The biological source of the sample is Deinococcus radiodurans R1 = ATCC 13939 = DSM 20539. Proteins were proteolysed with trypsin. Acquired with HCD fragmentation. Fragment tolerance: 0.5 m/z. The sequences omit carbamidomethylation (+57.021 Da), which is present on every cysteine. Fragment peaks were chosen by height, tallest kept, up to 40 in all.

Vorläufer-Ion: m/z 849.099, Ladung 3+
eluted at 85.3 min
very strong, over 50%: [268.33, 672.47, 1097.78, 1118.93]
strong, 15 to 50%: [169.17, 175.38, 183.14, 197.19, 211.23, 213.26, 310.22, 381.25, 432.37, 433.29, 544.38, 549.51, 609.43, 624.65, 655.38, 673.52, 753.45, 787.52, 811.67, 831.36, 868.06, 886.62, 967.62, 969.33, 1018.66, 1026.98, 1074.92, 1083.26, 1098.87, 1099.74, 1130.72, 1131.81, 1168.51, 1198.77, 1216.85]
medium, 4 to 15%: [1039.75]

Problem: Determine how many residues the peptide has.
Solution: Peptide length = 26 residues.

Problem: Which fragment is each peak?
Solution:
ion	m/z
y1	175.38
y5	544.38
y7	672.47
y8	787.52
y9	886.62
y11	1097.78
y11 2+	549.51
y12	1198.77
y15 2+	753.45
y18 2+	868.06
y20 2+	969.33
y22 2+	1083.26
y23 2+	1118.93
y24 2+	1168.51
y25 2+	1216.85
b2	211.23
b3	310.22
b4	381.25
b6	609.43
y7-NH3	655.38
a2	183.14
y7 13C	673.52
y11 13C	1098.87

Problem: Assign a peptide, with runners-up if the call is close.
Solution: {"LPVALDAMGGDHGLTPNVDGAVQAAR": "99%"}